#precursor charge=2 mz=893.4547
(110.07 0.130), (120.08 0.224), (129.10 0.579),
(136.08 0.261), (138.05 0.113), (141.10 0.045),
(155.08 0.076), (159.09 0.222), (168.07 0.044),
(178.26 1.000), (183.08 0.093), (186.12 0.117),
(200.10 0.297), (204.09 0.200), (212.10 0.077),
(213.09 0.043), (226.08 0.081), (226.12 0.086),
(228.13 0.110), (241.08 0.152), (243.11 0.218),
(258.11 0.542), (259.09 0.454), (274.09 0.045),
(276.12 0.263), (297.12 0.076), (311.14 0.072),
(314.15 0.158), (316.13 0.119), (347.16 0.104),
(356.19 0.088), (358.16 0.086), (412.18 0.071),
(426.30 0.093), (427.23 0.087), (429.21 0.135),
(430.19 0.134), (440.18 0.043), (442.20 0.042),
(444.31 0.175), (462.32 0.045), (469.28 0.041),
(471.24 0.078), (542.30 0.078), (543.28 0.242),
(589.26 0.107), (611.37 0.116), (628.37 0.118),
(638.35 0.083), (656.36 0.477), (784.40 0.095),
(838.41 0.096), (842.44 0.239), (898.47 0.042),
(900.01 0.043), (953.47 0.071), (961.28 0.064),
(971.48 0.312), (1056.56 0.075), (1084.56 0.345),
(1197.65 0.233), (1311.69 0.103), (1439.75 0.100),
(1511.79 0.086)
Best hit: GKEDLIWELLNQAQE, probability 0.99
PTMs: none | Molecular formula: C79H124N20O27 | Calculated monoisotopic mass: 1784.8945 Da | Intensity explained: 58% | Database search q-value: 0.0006 | Taxon: Homo sapiens | Neutral mass: 1784.895 Da
Peak labels: 159.09 = immonium W, 186.12 = b2, 200.10 = int. QA, 228.13 = int. LN, 243.11 = int. NQ, 258.11 = y2-H2O, 259.09 = y2-NH3, 276.12 = y2, 314.15 = int. NQA, 316.13 = int. WE, 347.16 = y3, 356.19 = int. LNQ, 358.16 = int. EDL, 412.18 = b4-H2O, 427.23 = int. LNQA, 429.21 = int. IWE, 430.19 = b4, 442.20 = int. NQAQ, 469.28 = int. LLNQ, 471.24 = int. EDLI, 542.30 = int. LIWE, 543.28 = b5, 589.26 = y5, 628.37 = a6, 638.35 = b6-H2O, 656.36 = b6, 842.44 = b7, 953.47 = b8-H2O, 971.48 = b8, 1056.56 = a9, 1084.56 = b9, 1197.65 = b10, 1311.69 = b11, 1439.75 = b12

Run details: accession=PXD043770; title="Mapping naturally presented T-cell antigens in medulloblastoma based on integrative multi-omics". Organism(s): Homo sapiens. Sample details: material: brain tumor tissue; clinical group: medulloblastoma; extract: HLA class II immunoprecipitation (Tü39 and L243). Measurement was carried out with no protease digestion. How were the spectra acquired? On Orbitrap Fusion Lumos, using HCD.